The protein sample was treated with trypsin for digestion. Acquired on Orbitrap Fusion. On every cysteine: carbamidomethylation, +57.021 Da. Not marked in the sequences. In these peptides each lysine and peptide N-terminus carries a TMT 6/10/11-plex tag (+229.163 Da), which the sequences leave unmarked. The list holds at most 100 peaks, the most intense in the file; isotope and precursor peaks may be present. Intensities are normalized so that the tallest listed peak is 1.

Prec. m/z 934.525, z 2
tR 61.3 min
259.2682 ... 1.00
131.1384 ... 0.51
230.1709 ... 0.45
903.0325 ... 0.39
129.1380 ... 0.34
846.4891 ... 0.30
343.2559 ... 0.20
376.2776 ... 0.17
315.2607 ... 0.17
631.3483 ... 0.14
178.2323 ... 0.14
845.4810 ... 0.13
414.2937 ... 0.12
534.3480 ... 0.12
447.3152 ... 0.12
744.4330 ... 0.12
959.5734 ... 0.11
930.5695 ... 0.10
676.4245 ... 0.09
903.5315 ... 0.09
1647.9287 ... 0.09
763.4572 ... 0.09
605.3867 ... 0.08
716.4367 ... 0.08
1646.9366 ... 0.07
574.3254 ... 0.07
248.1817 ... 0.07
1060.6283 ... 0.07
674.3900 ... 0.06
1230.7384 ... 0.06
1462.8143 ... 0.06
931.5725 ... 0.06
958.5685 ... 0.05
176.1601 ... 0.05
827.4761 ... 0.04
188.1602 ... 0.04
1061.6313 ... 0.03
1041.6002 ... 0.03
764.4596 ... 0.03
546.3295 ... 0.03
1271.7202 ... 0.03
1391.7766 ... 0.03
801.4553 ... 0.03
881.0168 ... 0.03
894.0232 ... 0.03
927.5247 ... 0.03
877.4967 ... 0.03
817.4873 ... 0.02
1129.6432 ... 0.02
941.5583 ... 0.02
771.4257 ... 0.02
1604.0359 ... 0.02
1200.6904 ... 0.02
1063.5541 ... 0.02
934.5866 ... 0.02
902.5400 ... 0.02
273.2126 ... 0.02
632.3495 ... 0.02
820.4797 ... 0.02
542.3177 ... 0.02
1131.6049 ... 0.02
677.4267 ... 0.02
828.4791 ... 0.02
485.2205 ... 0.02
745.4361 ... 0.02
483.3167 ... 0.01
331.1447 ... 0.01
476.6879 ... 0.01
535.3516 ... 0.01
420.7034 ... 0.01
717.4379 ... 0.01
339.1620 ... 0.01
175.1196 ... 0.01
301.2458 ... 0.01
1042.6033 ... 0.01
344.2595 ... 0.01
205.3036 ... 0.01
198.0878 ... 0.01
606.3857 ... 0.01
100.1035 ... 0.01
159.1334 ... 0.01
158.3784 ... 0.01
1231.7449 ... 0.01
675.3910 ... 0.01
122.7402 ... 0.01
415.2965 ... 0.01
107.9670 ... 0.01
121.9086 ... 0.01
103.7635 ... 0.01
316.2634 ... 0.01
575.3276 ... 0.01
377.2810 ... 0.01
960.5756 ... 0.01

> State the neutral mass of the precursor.
Neutral mass: 1867.035 Da; formula: (m/z − 1.00728) × 2.

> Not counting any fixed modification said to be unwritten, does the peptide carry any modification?
Yes (oxidation on M8).

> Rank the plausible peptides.
IACGLTIM[Oxidation]SAASAK 0.99

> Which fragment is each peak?
y1: 376.2776
y2: 447.3152
y3: 534.3480
y4: 605.3867
y5: 676.4245
y6: 763.4572
b1: 343.2559
b2: 414.2937
b3: 574.3254
b4: 631.3483
b5: 744.4330
b6: 845.4810
b7: 958.5685
y7-CH4SO: 846.4891
y8-CH4SO: 959.5734
y9-CH4SO: 1060.6283
y11-CH4SO: 1230.7384
b6-H2O: 827.4761
b8-CH4SO: 1041.6002
a1: 315.2607
a3: 546.3295
a5: 716.4367
a6: 817.4873
a7: 930.5695
internal CGL: 331.1447
tag ion: 230.1709
reporter ion: 129.1380
reporter ion: 131.1384
a1 isotope: 316.2634
b1 isotope: 344.2595
y1 isotope: 377.2810
b2 isotope: 415.2965
y3 isotope: 535.3516
b3 isotope: 575.3276
y4 isotope: 606.3857
b4 isotope: 632.3495
y5 isotope: 677.4267
a5 isotope: 717.4379
b5 isotope: 745.4361
y6 isotope: 764.4596
b6-H2O isotope: 828.4791
a7 isotope: 931.5725
y8-CH4SO isotope: 960.5756
b8-CH4SO isotope: 1042.6033
y9-CH4SO isotope: 1061.6313
y11-CH4SO isotope: 1231.7449

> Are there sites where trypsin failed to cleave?
It has none.